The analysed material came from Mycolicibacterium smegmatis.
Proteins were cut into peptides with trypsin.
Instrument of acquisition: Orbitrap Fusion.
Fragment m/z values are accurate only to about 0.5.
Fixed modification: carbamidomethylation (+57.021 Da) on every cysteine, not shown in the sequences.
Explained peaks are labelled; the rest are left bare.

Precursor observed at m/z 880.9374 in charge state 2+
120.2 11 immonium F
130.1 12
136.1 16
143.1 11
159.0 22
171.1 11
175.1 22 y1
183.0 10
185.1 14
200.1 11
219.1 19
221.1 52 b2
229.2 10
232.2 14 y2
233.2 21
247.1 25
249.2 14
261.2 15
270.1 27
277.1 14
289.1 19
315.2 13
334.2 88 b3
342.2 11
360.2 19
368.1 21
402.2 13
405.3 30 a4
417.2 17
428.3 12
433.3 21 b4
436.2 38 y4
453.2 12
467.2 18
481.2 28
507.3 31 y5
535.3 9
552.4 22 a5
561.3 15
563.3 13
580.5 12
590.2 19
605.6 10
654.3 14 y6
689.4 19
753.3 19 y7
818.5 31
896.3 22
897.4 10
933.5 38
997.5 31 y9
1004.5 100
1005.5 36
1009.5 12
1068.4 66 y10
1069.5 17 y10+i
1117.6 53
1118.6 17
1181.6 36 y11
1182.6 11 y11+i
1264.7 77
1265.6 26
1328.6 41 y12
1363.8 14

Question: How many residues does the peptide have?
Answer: It contains 16 residues.

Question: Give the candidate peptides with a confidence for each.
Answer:
1. YGIVFIADEVM[Oxidation]AGFGR: firm